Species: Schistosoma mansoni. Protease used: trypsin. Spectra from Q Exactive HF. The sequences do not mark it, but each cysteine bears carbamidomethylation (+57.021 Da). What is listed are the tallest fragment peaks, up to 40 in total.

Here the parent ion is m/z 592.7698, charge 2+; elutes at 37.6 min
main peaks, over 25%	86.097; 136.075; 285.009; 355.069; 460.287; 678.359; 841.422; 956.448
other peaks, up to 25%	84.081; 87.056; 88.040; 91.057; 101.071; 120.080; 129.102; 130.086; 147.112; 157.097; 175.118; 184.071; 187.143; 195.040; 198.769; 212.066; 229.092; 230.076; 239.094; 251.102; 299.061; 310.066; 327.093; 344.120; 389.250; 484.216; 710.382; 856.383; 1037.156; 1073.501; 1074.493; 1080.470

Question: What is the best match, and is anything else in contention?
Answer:
  NNDYSMATIR (firm, 99%)

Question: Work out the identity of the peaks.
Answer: 175.118 = y1, 389.250 = y3, 460.287 = y4, 678.359 = y6, 841.422 = y7, 956.448 = y8, 229.092 = b2, 344.120 = b3, 212.066 = b2-NH3, 327.093 = b3-NH3, 87.056 = a1, 230.076 = internal-ND, 251.102 = internal-YS, 86.097 = imm L/I, 88.040 = imm D, 136.075 = imm Y

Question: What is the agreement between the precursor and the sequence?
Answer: The m/z calculates to 592.7719, so the error is -3.5 ppm.